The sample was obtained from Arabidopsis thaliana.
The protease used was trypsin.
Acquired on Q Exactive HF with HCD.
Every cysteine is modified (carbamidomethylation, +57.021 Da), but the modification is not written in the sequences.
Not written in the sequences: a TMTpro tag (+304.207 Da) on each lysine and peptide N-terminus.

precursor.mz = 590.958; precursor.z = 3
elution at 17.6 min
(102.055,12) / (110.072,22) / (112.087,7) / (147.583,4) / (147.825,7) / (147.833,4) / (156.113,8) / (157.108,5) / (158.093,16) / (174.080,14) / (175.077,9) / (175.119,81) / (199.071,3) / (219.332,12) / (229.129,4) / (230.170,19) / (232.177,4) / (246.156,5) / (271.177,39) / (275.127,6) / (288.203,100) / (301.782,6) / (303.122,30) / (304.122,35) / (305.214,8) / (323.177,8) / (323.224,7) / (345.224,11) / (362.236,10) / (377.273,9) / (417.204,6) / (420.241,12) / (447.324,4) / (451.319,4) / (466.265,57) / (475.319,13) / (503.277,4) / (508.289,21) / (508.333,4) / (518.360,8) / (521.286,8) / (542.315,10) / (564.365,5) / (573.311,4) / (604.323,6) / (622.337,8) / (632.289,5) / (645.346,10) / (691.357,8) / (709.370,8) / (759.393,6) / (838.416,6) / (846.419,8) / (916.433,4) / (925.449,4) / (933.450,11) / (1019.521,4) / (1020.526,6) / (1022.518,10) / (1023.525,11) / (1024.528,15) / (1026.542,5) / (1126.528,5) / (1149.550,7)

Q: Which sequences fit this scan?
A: DTTSESSNHYVAR
ID confidence: confident, 99%

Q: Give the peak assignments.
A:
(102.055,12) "Imm-E" / (110.072,22) "Imm-H" / (112.087,7) "Imm-R-NH3" / (147.583,4) "unknown" / (147.825,7) "unknown" / (147.833,4) "unknown" / (156.113,8) "unknown" / (157.108,5) "y1-H2O" / (158.093,16) "y1-NH3" / (174.080,14) "unknown" / (175.077,9) "unknown" / (175.119,81) "y1" / (199.071,3) "unknown" / (219.332,12) "unknown" / (229.129,4) "y2-NH3" / (230.170,19) "unknown" / (232.177,4) "unknown" / (246.156,5) "y2" / (271.177,39) "unknown" / (275.127,6) "unknown" / (288.203,100) "unknown" / (301.782,6) "unknown" / (303.122,30) "unknown" / (304.122,35) "unknown" / (305.214,8) "tag ion" / (323.177,8) "y5++" / (323.224,7) "unknown" / (345.224,11) "y3" / (362.236,10) "unknown" / (377.273,9) "unknown" / (417.204,6) "unknown" / (420.241,12) "b1" / (447.324,4) "unknown" / (451.319,4) "unknown" / (466.265,57) "unknown" / (475.319,13) "unknown" / (503.277,4) "b2-H2O" / (508.289,21) "y4" / (508.333,4) "unknown" / (518.360,8) "unknown" / (521.286,8) "b2" / (542.315,10) "unknown" / (564.365,5) "unknown" / (573.311,4) "unknown" / (604.323,6) "b3-H2O" / (622.337,8) "b3" / (632.289,5) "b9++" / (645.346,10) "y5" / (691.357,8) "b4-H2O" / (709.370,8) "b4" / (759.393,6) "y6" / (838.416,6) "b5" / (846.419,8) "y7" / (916.433,4) "y8-NH3" / (925.449,4) "b6" / (933.450,11) "y8" / (1019.521,4) "unknown" / (1020.526,6) "unknown" / (1022.518,10) "unknown" / (1023.525,11) "unknown" / (1024.528,15) "unknown" / (1026.542,5) "unknown" / (1126.528,5) "b8" / (1149.550,7) "y10"

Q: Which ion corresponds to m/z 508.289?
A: Peak m/z 508.289 -> y4: the last 4 residues (YVAR), charge 1+.

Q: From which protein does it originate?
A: Probable 2-oxoacid dependent dioxygenase (GSL-OH, Q9SKK4), residues 334 to 346; number of other genes with the same peptide: 2.